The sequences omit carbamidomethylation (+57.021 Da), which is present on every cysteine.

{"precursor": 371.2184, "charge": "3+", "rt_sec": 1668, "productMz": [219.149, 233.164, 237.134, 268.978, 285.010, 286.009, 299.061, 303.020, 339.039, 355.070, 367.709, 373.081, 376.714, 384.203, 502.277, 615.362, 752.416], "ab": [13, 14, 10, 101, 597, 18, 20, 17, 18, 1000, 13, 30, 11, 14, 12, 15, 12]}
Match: LFVHIFAHK
Posterior probability: 90%
PTMs: none
Molecular formula: C56H82N14O10
Peak identities: 233.16 (a_2), 376.71 (y_6++), 502.28 (y_4), 615.36 (y_5), 752.42 (y_6)

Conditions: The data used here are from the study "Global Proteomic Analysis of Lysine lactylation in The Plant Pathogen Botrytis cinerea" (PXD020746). Sample conditions: organism: Botrytis cinerea; strain: B05.10; material: mycelium; genotype: wild type; medium: YEPD; extract: anti-lactyllysine enriched tryptic peptides. The protein sample was treated with trypsin for digestion. Which instrument and fragmentation? Q Exactive HF and HCD.